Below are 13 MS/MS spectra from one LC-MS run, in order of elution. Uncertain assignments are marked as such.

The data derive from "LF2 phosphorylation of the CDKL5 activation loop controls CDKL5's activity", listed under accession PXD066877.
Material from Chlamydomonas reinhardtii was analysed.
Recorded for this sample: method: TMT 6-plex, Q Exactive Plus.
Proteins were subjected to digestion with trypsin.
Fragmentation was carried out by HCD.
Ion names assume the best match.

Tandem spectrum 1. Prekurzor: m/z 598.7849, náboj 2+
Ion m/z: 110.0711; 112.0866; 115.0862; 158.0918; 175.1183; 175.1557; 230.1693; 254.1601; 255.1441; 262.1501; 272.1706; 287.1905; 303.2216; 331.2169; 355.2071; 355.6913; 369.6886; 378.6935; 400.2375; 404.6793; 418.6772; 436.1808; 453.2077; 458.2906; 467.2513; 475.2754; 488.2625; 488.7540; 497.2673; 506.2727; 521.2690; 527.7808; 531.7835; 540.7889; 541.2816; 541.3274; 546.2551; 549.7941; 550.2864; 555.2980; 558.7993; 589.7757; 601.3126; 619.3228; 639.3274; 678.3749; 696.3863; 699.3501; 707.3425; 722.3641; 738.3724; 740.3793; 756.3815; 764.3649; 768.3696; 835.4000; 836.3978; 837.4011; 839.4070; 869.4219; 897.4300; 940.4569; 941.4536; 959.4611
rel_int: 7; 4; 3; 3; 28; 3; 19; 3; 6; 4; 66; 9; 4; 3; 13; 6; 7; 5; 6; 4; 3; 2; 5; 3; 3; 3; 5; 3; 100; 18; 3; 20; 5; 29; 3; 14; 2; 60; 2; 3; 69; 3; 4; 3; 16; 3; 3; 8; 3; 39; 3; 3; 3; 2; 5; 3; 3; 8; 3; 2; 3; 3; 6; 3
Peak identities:
y1 +R	175.1183
y2 +S	262.1501
y5 +GHV	555.2980
y7 +GS	699.3501
b1 +[TMT6plex]-T	331.2169
b6++	418.6772
y1-NH3	158.0918
y8-H3PO4	768.3696
b2-H3PO4	400.2375
b5-H3PO4	601.3126
b6-H3PO4	738.3724
b6-H3PO4++	369.6886
a1	303.2216
prec-H3PO4++	549.7941
prec-H2O++	589.7757
imm H	110.0711
imm R-NH3	112.0866
cleaved tag	230.1693
Call: [TMT6plex]-TS[Phospho]GSGHVSR
Probability correct: 0.90
Alternative assignments: [TMT6plex]-TSGS[Phospho]GHVSR [0.10]
These differ only in where the modification sits.
PTMs: a TMT 6/10/11-plex tag on the N-terminus and phosphorylation on S2; Intensity explained: 25%; Bonds covered: 6 of 8; From protein: Uncharacterized protein (CHLRE_06g289600v5, A0A2K3DQB5)

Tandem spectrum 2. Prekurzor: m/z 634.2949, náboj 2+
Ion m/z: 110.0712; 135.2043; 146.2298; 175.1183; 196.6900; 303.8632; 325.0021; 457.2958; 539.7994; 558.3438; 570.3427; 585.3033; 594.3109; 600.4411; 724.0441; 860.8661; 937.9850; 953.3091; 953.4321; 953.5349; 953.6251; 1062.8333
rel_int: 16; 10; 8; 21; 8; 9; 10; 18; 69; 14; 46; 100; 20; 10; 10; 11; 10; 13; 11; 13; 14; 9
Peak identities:
y1 +R	175.1183
b3 +[TMT6plex]-GAV	457.2958
b4 +T	558.3438
prec-H3PO4++	585.3033
imm H	110.0712
Call: [TMT6plex]-GAVTHC[Carbamidomethyl]S[Phospho]AR
Probability correct: 0.90
PTMs: a TMT 6/10/11-plex tag on the N-terminus, carbamidomethylation on C6 and phosphorylation on S7; Intensity explained: 37%; Bonds covered: 3 of 8; From protein: EF-hand domain-containing protein (CHLRE_07g334450v5, A0A2K3DK57)

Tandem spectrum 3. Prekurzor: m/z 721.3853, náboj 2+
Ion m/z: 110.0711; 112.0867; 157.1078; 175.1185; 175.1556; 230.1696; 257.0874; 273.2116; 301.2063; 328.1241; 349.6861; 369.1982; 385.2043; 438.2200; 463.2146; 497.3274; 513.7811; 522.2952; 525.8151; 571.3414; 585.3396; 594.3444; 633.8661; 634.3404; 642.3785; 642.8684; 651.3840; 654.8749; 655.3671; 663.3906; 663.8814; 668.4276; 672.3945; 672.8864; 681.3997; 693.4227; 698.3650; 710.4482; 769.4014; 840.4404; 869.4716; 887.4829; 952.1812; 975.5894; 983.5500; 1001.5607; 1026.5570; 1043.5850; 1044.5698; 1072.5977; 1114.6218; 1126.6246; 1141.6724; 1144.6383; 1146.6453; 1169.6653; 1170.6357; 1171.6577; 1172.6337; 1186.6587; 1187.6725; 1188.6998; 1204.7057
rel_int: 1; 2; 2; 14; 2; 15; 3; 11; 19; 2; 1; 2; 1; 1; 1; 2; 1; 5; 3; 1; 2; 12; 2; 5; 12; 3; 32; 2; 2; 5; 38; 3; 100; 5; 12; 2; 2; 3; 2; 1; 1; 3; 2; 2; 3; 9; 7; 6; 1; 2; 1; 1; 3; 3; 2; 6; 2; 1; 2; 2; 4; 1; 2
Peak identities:
y1 +R	175.1185
y3 +GH	369.1982
b1 +[TMT6plex]-A	301.2063
b3 +PV	497.3274
b5 +GR	710.4482
y1-H2O	157.1078
y4-H3PO4	438.2200
y10-H3PO4	1043.5850
y10-H3PO4++	522.2952
b5-NH3	693.4227
b8-H3PO4	975.5894
b10-H3PO4	1169.6653
b10-H3PO4++	585.3396
a1	273.2116
prec-H3PO4++	672.3945
imm H	110.0711
imm R-NH3	112.0867
cleaved tag	230.1696
Call: [TMT6plex]-APVGRPVS[Phospho]GHR
Probability correct: 0.99
PTMs: a TMT 6/10/11-plex tag on the N-terminus and phosphorylation on S8; Intensity explained: 49%; Bonds covered: 5 of 10; From protein: Uncharacterized protein (CHLRE_06g278194v5, A8J907)

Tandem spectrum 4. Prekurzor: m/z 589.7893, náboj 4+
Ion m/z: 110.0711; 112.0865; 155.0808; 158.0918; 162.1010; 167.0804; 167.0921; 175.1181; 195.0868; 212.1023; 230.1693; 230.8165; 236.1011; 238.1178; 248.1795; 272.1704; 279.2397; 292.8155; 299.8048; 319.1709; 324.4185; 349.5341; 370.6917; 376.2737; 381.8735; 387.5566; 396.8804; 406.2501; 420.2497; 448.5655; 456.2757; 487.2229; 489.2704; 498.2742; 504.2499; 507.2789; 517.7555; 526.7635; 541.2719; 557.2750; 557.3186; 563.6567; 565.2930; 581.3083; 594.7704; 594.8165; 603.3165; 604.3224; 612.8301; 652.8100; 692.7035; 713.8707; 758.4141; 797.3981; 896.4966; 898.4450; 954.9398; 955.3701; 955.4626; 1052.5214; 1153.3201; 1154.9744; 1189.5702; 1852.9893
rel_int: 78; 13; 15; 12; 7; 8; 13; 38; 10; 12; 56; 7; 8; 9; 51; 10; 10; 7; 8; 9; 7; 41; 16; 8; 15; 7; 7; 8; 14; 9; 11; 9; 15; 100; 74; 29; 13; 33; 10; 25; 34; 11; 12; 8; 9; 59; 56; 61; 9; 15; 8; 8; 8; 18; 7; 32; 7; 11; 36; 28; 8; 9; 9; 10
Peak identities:
y1 +R	175.1181
y3 +GS	319.1709
y5 +NA	504.2499
y6 +V	603.3165
y7++ +H	370.6917
y8 +G	797.3981
y9 +T	898.4450
y10 +G	955.4626
y11 +P	1052.5214
y11++	526.7635
b6++	420.2497
b10++	652.8100
y1-NH3	158.0918
y5-NH3	487.2229
y11-H2O++	517.7555
b2-NH3	456.2757
b8-H3PO4++	498.2742
prec-H3PO4++++	565.2930
internal PG	155.0808
internal GH-CO	167.0921
internal GH	195.0868
internal PN	212.1023
imm H	110.0711
imm R-NH3	112.0865
cleaved tag	230.1693
Call: [TMT6plex]-SRPPTASS[Phospho]PNPGTGHVNAGSR
Probability correct: 0.70
Alternative assignments: [TMT6plex]-SRPPTAS[Phospho]SPNPGTGHVNAGSR [0.30]
These differ only in where the modification sits.
From protein: Uncharacterized protein (CHLRE_02g091900v5, A0A2K3E1D8)

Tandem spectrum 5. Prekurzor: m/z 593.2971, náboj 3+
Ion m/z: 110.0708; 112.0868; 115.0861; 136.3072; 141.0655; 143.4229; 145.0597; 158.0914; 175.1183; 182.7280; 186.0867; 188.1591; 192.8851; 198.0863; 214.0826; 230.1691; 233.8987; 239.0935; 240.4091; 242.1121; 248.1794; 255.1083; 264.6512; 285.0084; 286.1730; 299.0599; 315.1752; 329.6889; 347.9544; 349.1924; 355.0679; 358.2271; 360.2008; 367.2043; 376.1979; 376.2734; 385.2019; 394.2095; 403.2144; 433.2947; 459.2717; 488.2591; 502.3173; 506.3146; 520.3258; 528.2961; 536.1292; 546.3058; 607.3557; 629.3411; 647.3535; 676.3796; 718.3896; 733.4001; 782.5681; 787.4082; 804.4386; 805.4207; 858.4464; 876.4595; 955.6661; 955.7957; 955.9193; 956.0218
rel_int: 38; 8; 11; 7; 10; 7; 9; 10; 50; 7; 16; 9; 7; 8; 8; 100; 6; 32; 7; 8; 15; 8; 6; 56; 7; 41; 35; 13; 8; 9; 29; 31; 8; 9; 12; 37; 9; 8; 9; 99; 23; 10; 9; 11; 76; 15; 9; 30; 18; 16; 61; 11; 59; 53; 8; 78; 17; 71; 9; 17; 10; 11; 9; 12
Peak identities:
y1 +K[TMT6plex]	376.2734
y2 +G	433.2947
y3 +S	520.3258
y4 +S	607.3557
b1 +[TMT6plex]-Q	358.2271
b2 +T	459.2717
b3 +S	546.3058
b4 +T	647.3535
b5 +A	718.3896
b6 +S	805.4207
b7 +A	876.4595
y3-H2O	502.3173
y5-H3PO4	676.3796
y6-H3PO4	733.4001
y6-H3PO4++	367.2043
y7-H3PO4	804.4386
b3-H2O	528.2961
b4-H2O	629.3411
b6-H2O	787.4082
b7-H2O	858.4464
internal SG	145.0597
cleaved tag	230.1691
Call: [TMT6plex]-QTSTASAAGS[Phospho]SSGK[TMT6plex]
Probability correct: 0.95
PTMs: a TMT 6/10/11-plex tag on the N-terminus, phosphorylation on S10 and a TMT 6/10/11-plex tag on K14; Intensity explained: 58%; Bonds covered: 11 of 13; From protein: Uncharacterized protein (CHLRE_17g727550v5, A0A2K3CQR7)

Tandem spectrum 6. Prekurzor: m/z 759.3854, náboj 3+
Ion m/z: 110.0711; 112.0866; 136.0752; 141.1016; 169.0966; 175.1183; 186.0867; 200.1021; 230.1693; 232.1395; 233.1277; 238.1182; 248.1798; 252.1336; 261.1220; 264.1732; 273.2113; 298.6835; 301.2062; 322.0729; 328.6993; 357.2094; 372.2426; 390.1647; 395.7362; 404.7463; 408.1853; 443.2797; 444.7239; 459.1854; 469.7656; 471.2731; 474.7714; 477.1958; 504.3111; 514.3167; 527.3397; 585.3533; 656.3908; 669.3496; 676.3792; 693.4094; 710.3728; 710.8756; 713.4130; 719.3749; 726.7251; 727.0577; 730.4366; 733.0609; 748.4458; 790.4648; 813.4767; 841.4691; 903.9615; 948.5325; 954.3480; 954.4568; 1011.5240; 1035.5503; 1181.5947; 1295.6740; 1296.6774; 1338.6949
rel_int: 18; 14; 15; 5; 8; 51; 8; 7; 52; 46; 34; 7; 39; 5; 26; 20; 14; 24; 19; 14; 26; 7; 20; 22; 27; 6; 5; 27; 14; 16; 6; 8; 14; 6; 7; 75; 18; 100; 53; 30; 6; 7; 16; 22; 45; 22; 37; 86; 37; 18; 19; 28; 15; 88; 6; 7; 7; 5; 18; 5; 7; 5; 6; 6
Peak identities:
y1 +R	175.1183
y4 +PVR	527.3397
y4++	264.1732
y7++ +PPS[Phospho]	444.7239
b1 +[TMT6plex]-A	301.2062
b2 +A	372.2426
b3 +A	443.2797
b4 +A	514.3167
b5 +A	585.3533
b6 +A	656.3908
b7 +G	713.4130
b8 +Q	841.4691
y5-H3PO4++	298.6835
y6-H3PO4	693.4094
y7-H3PO4	790.4648
y7-H3PO4++	395.7362
y9-H3PO4	948.5325
y9-H3PO4++	474.7714
y12-H3PO4++	669.3496
y18-H3PO4++	903.9615
a1	273.2113
a8	813.4767
prec-H3PO4+++	726.7251
internal AP-CO	141.1016
internal AP	169.0966
internal GQ	186.0867
internal AAG	200.1021
internal PY-CO	233.1277
internal PY	261.1220
internal PYE	390.1647
internal PYES	477.1958
imm R-NH3	112.0866
imm Y	136.0752
cleaved tag	230.1693
prec-H3PO4+++ iso1	727.0577
Call: [TMT6plex]-AAAAAAGQPYESAPPS[Phospho]PVRR
Probability correct: 0.99
PTMs: a TMT 6/10/11-plex tag on the N-terminus and phosphorylation on S16; Intensity explained: 71%; Bonds covered: 11 of 19; From protein: Uncharacterized protein (CHLRE_06g275950v5, A0A2K3DNN1)

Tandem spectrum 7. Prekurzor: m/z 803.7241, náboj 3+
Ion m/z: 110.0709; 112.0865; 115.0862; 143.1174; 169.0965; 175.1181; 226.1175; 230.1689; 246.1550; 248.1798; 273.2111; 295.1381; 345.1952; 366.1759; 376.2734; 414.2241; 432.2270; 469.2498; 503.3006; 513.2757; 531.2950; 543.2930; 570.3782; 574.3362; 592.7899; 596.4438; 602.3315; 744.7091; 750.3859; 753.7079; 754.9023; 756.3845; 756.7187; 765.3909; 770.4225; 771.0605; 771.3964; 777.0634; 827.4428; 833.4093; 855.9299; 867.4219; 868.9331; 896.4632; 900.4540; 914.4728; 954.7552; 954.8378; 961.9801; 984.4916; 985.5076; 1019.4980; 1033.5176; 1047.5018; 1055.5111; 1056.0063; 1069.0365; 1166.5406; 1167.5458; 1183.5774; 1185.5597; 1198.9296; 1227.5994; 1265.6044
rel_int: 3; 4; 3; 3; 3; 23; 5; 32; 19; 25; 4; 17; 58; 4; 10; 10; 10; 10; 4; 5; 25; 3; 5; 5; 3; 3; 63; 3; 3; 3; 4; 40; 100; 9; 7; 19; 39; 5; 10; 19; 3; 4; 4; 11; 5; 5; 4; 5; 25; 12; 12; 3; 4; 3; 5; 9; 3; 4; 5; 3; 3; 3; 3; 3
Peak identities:
y1 +R	175.1181
y2 +A	246.1550
b1 +[TMT6plex]-D	345.1952
b2 +S	432.2270
b3 +V	531.2950
b4 +A	602.3315
b6 +PA	770.4225
b7 +G	827.4428
b8 +S	914.4728
b9 +A	985.5076
y5-H3PO4	513.2757
y14-H3PO4	1227.5994
b8-H2O	896.4632
b22-H3PO4++	1033.5176
b23-H3PO4++	1069.0365
a3	503.3006
a4	574.3362
prec-H3PO4+++	771.0605
internal AP	169.0965
internal PAG	226.1175
imm R-NH3	112.0865
cleaved tag	230.1689
prec-H3PO4+++ iso1	771.3964
Call: [TMT6plex]-DSVAPAGSAVGGGGAGAMRPTS[Phospho]AR
Probability correct: 0.80
Alternative assignments: [TMT6plex]-DSVAPAGSAVGGGGAGAMRPT[Phospho]SAR [0.20]
These differ only in where the modification sits.
From protein: Uncharacterized protein (CHLRE_01g040600v5, A0A2K3E7E5)

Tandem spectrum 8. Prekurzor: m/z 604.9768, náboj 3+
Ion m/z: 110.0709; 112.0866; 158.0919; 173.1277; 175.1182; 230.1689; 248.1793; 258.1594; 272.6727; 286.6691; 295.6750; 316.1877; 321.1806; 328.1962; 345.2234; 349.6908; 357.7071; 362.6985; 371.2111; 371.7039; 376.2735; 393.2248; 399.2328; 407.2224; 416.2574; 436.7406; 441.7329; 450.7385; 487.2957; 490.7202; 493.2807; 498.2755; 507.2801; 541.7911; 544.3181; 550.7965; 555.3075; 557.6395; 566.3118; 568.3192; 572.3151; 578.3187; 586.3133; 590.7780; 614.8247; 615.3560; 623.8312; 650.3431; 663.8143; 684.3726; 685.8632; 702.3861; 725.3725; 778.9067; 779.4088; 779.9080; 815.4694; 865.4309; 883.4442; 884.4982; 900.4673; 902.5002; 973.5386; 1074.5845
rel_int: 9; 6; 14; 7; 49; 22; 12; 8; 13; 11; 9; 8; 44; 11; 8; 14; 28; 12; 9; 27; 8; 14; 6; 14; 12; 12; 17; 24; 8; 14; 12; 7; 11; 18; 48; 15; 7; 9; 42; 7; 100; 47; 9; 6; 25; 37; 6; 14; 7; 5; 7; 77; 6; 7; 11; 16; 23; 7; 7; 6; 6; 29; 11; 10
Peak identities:
y1 +R	175.1182
y3 +GL	345.2234
y4 +A	416.2574
y5 +A	487.2957
y6 +G	544.3181
y7 +A	615.3560
y8 +S	702.3861
y9 +L	815.4694
y10 +S	902.5002
y11 +A	973.5386
y12 +T	1074.5845
b2++ +[TMT6plex]-ER	258.1594
b3++ +G	286.6691
b11++	663.8143
y1-NH3	158.0919
y3-NH3	328.1962
y4-NH3	399.2328
y8-H2O	684.3726
y10-H2O	884.4982
b3-NH3	555.3075
b4-H3PO4++	321.1806
b5-H3PO4++	371.7039
b6-H3PO4++	407.2224
b7-H3PO4	900.4673
b7-H3PO4++	450.7385
b7-H2O++	490.7202
b8-H3PO4++	507.2801
b9-H3PO4++	550.7965
b9-H2O++	590.7780
b10-H3PO4++	586.3133
b11-H3PO4++	614.8247
b12-H3PO4++	650.3431
b13-H3PO4++	685.8632
prec-H3PO4+++	572.3151
imm R-NH3	112.0866
cleaved tag	230.1689
Call: [TMT6plex]-ERGS[Phospho]TASLSAGAAGLR
Probability correct: 0.98
PTMs: a TMT 6/10/11-plex tag on the N-terminus and phosphorylation on S4; Intensity explained: 66%; Bonds covered: 13 of 15; From protein: Uncharacterized protein (CHLRE_11g467580v5, A0A2K3D7D0)

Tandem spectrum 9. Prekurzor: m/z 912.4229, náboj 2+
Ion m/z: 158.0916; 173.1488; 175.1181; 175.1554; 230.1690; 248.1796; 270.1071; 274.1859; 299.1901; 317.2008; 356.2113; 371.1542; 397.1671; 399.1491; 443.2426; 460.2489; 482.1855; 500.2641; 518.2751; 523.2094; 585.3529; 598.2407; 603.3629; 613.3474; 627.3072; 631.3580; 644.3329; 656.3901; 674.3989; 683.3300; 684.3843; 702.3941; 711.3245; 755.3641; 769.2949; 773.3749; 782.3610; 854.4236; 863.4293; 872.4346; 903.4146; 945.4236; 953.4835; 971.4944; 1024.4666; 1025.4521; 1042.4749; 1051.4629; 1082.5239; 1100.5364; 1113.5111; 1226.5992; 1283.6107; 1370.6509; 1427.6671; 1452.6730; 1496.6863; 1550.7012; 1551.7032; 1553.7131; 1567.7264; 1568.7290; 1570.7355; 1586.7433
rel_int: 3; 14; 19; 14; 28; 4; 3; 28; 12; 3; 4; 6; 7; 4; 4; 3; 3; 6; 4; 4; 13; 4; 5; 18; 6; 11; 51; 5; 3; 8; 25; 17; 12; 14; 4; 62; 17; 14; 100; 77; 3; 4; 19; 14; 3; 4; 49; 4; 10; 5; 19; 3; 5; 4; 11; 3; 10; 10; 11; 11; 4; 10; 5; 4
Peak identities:
y1 +R	175.1181
y2 +V	274.1859
y4 +GE	460.2489
y6 +PS	644.3329
y7 +E	773.3749
y9 +GD	945.4236
y10 +P	1042.4749
y11 +A	1113.5111
y12 +L	1226.5992
y13 +G	1283.6107
y14 +S	1370.6509
y15 +G	1427.6671
b1 +[TMT6plex]-S[Phospho]	397.1671
b4 +GSG	598.2407
b5 +L	711.3245
b6 +A	782.3610
b9 +PGD	1051.4629
y1-NH3	158.0916
y6-NH3	627.3072
y7-H2O	755.3641
y10-H2O	1024.4666
y10-NH3	1025.4521
b2-H3PO4	356.2113
b3-H3PO4	443.2426
b3-H2O	523.2094
b4-H3PO4	500.2641
b5-H3PO4	613.3474
b6-H3PO4	684.3843
b9-H3PO4	953.4835
b10-H3PO4	1082.5239
b14-H3PO4	1452.6730
a5	683.3300
prec-H3PO4++	863.4293
prec-H2O++	903.4146
internal PGD	270.1071
internal EPSG	371.1542
internal PGDE	399.1491
cleaved tag	230.1690
Call: [TMT6plex]-S[Phospho]GSGLAPGDEPSGEVR
Probability correct: 0.99
PTMs: a TMT 6/10/11-plex tag on the N-terminus and phosphorylation on S1; Intensity explained: 67%; Bonds covered: 12 of 15; From protein: Uncharacterized protein (CHLRE_01g019900v5, A0A2K3E5Z8)

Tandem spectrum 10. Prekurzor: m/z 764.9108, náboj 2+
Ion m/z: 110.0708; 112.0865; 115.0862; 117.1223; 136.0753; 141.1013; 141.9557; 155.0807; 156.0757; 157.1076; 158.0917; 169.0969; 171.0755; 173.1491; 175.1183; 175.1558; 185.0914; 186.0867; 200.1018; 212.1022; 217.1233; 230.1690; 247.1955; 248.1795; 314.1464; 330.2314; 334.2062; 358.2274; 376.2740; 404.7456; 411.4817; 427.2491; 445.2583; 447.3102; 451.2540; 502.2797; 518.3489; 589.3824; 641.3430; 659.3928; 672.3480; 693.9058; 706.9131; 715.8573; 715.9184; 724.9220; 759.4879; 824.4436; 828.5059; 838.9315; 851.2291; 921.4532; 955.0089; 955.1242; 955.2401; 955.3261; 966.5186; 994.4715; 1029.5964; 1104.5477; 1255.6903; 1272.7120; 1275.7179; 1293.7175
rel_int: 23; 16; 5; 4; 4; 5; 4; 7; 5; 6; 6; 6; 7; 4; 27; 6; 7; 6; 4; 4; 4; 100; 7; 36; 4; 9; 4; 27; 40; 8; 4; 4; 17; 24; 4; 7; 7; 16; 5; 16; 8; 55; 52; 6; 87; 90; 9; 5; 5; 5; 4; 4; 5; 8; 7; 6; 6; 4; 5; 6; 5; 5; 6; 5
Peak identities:
y1 +K[TMT6plex]	376.2740
y2 +A	447.3102
y3 +A	518.3489
y4 +A	589.3824
y6 +GL	759.4879
b1 +[TMT6plex]-Q	358.2274
b2 +S	445.2583
b3 +G	502.2797
y7-H3PO4	828.5059
b2-H2O	427.2491
b5-H3PO4	672.3480
a1	330.2314
prec-H3PO4++	715.9184
cleaved tag	230.1690
Call: [TMT6plex]-QSGTS[Phospho]GLAAAK[TMT6plex]
Probability correct: 0.75
Alternative assignments: [TMT6plex]-QSGT[Phospho]SGLAAAK[TMT6plex] [0.20]
These differ only in where the modification sits.
From protein: Uncharacterized protein (CHLRE_17g702250v5, A0A2K3CP03)

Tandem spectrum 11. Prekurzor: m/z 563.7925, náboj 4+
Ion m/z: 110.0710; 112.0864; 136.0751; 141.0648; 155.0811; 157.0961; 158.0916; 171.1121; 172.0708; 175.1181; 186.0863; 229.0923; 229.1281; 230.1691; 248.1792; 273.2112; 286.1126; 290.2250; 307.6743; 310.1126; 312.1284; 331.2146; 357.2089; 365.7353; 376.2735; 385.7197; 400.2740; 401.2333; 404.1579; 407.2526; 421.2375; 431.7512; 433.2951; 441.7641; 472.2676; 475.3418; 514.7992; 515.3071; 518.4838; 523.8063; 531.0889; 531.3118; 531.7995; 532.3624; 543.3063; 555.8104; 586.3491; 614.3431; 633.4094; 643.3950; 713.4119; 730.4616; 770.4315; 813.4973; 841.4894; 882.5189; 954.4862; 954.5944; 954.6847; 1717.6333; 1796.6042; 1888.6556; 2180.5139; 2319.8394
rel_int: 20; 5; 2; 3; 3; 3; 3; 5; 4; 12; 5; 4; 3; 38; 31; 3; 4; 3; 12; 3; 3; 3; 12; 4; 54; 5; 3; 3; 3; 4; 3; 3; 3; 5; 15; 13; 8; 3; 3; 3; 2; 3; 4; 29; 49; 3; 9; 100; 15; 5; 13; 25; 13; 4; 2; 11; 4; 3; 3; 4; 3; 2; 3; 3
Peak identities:
y1 +K[TMT6plex]	376.2735
y2 +V	475.3418
y3 +G	532.3624
y4 +T	633.4094
y5 +P	730.4616
y5++	365.7353
b3 +[TMT6plex]-GGG	401.2333
b4 +A	472.2676
b5 +A	543.3063
b6 +A	614.3431
b7 +V	713.4119
b8 +G	770.4315
y6-H3PO4	813.4973
y6-H3PO4++	407.2526
a6	586.3491
internal VG	157.0961
internal AV	171.1121
internal GN	172.0708
internal GGA	186.0863
internal GGN	229.0923
internal GGNG	286.1126
cleaved tag	230.1691
Call: [TMT6plex]-GGGAAAVGAGAGGNGST[Phospho]PTGVK[TMT6plex]
Probability correct: 0.95
PTMs: a TMT 6/10/11-plex tag on the N-terminus, phosphorylation on T17 and a TMT 6/10/11-plex tag on K22; Intensity explained: 65%; Bonds covered: 11 of 21; From protein: EF-hand domain-containing protein (CHLRE_16g652400v5, A0A2K3CSY2)

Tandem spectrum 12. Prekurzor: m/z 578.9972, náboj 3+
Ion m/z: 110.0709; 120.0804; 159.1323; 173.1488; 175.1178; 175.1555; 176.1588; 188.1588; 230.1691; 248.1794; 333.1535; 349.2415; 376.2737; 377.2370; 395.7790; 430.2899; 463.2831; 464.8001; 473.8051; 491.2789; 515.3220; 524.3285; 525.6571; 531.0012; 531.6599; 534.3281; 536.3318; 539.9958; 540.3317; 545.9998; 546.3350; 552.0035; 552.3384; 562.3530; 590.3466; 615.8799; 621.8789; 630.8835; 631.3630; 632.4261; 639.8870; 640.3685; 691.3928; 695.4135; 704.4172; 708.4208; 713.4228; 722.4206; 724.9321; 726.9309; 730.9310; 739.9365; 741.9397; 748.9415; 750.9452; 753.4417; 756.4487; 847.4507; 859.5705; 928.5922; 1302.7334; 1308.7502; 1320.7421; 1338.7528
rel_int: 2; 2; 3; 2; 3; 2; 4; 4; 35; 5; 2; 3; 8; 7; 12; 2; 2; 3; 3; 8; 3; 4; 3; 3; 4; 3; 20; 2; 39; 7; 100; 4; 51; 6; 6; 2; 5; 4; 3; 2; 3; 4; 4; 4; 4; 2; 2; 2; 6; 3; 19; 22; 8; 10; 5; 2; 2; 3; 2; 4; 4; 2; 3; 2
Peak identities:
y1 +K[TMT6plex]	376.2737
y3++ +GK[TMT6plex]	395.7790
b1 +[TMT6plex]-F	377.2370
b2 +N	491.2789
b3 +V	590.3466
b4 +T	691.3928
y4-H3PO4	859.5705
y4-H3PO4++	430.2899
y5-H3PO4++	473.8051
y6-H3PO4++	524.3285
y8-H3PO4++	630.8835
b6-H3PO4	847.4507
b8-H3PO4++	631.3630
a1	349.2415
a2	463.2831
a3	562.3530
prec-H3PO4+++	546.3350
imm F	120.0804
cleaved tag	230.1691
Call: [TMT6plex]-FNVTSS[Phospho]GK[TMT6plex]K[TMT6plex]
Probability correct: 0.90
Alternative assignments: [TMT6plex]-FNVTS[Phospho]SGK[TMT6plex]K[TMT6plex] [0.05]
These differ only in where the modification sits.
PTMs: a TMT 6/10/11-plex tag on the N-terminus, phosphorylation on S6, a TMT 6/10/11-plex tag on K8 and a TMT 6/10/11-plex tag on K9; Intensity explained: 42%; Bonds covered: 6 of 8; From protein: Obg-like ATPase 1 (CHLRE_02g104900v5, A8I495)

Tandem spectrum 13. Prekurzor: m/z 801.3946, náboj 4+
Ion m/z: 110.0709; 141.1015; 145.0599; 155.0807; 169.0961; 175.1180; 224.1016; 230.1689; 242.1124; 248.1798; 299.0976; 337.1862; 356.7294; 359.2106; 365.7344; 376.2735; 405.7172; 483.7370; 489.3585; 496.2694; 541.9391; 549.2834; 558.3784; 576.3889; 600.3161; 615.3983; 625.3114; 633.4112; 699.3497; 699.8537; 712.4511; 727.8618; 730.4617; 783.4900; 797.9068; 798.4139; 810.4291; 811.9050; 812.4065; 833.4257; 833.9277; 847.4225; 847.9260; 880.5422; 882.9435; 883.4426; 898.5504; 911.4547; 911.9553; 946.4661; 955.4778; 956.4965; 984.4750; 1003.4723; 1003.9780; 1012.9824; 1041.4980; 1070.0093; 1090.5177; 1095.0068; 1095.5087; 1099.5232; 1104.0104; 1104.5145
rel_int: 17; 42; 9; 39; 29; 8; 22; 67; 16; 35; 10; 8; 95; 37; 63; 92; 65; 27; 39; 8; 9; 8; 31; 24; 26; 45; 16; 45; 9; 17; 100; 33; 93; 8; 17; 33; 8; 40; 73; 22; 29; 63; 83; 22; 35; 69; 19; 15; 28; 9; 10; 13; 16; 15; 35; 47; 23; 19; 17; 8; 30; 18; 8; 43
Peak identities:
y1 +K[TMT6plex]	376.2735
y2 +L	489.3585
y3 +S	576.3889
y4 +G	633.4112
y5 +P	730.4617
y5++	365.7344
y7 +PA	898.5504
b1 +[TMT6plex]-E	359.2106
b2 +H	496.2694
b3 +E	625.3114
b10++	699.3497
b11++ +G	727.8618
b13++ +PA	811.9050
b14++ +A	847.4225
b15++ +A	882.9435
b16++ +G	911.4547
y3-H2O	558.3784
y4-H2O	615.3983
y5-H2O	712.4511
y5-H2O++	356.7294
y6-H2O	783.4900
y7-H2O	880.5422
b5-H2O	883.4426
b18-H2O++	1003.4723
b21-H3PO4++	1104.0104
internal PA-CO	141.1015
internal GS	145.0599
internal PG	155.0807
internal PA	169.0961
internal PGS-H2O	224.1016
internal PGS	242.1124
imm H	110.0709
cleaved tag	230.1689
b13++ iso1	812.4065
b14++ iso1	847.9260
b16++ iso1	911.9553
b18-H2O++ iso1	1003.9780
Call: [TMT6plex]-EHEYLRPGGEGPAAAGSDGGS[Phospho]PAPGSLK[TMT6plex]
Probability correct: 0.45
Alternative assignments: [TMT6plex]-EHEYLRPGGEGPAAAGS[Phospho]DGGSPAPGSLK[TMT6plex] [0.40]; [TMT6plex]-EHEYLRPGGEGPAAAGSDGGSPAPGS[Phospho]LK[TMT6plex] [0.10]
These differ only in where the modification sits.
From protein: Cilia-and flagella-associated protein 96 (CHLRE_03g146127v5, A8J2Y0)